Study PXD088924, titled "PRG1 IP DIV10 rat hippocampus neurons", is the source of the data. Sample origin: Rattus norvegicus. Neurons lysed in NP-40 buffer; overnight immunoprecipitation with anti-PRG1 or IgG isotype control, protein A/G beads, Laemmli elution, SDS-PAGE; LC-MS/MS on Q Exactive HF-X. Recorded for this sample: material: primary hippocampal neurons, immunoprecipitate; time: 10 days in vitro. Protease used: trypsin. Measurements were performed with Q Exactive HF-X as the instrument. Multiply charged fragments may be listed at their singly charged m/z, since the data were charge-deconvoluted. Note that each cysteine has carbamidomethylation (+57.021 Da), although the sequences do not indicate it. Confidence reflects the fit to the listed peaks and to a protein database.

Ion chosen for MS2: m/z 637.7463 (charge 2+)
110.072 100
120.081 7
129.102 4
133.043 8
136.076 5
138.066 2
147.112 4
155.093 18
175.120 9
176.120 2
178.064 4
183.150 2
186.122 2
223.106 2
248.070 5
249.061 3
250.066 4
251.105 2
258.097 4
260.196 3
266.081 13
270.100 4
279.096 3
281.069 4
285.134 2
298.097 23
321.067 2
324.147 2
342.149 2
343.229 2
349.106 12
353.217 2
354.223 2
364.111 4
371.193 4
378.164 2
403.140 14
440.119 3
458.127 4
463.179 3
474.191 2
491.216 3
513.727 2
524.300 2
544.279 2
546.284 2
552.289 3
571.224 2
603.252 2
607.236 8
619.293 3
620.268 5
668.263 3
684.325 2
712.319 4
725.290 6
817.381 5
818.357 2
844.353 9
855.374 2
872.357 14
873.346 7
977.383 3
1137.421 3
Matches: {"HCCPIGFHCS": 0.99}
Calculated monoisotopic mass: 1273.4791 Da; Error: -0.8 ppm; Source protein: Progranulin (Grn, P23785); Position in protein: 552-561; Measured neutral mass: 1273.478 Da; Specificity: one end was not made by the enzyme; Residues the ladder does not order: P4-I5, C9-S10
Identified fragments: 266.081 = y(2), 403.140 = y(3), 607.236 = y(5), 817.381 = y(7), 977.383 = y(8), 1137.421 = y(9), 298.097 = b(2), 458.127 = b(3), 668.263 = b(5), 725.290 = b(6), 872.357 = b(7), 248.070 = y(2)-H2O, 440.119 = b(3)-H2O, 270.100 = a(2), 285.134 = int(FH), 321.067 = int(CC), 110.072 = immonium H, 120.081 = immonium F, 133.043 = immonium C(cam)